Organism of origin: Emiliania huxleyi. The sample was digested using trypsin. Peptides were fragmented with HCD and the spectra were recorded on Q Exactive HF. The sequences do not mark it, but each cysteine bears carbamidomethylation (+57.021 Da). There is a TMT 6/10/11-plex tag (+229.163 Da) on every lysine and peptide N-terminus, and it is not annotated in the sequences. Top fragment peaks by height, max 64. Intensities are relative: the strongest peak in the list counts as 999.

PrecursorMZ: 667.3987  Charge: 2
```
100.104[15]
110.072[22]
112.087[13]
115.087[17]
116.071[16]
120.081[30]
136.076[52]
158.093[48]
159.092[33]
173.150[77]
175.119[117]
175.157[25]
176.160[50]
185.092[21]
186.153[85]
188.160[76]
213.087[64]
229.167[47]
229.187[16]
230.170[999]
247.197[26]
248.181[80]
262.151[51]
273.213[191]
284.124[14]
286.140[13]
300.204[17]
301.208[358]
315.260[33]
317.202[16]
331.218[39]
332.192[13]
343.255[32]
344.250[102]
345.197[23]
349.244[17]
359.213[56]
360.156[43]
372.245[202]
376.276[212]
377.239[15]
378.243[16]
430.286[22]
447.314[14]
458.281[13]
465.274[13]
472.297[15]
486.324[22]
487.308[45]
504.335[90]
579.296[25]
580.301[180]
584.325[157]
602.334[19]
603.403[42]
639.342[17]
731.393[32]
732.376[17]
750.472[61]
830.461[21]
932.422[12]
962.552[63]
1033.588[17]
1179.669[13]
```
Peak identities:
Imm-F	120.081
tag ion	230.170
a1	273.213
internal APD	284.124
b1	301.208
a2	344.250
internal PDF	360.156
b2	372.245
y1	376.276
y2-18	486.324
y2-17	487.308
y2	504.335
b4	584.325
y3	603.403
b5	731.393
y4	750.472
b6	830.461
y6	962.552
y7	1033.588
Best candidate: AAPDFVQK
Certainty: firm
Competing matches: none close
Modified residues: only the fixed ones
Molecular formula: C56[13C]8H102N12[15N]2O16
Calculated monoisotopic mass: 1332.7807 Da
Protein: Uncharacterized protein (EMIHUDRAFT_432612, R1BX49)
Protein's organism: Emiliania huxleyi
Observed mass: 1332.783 Da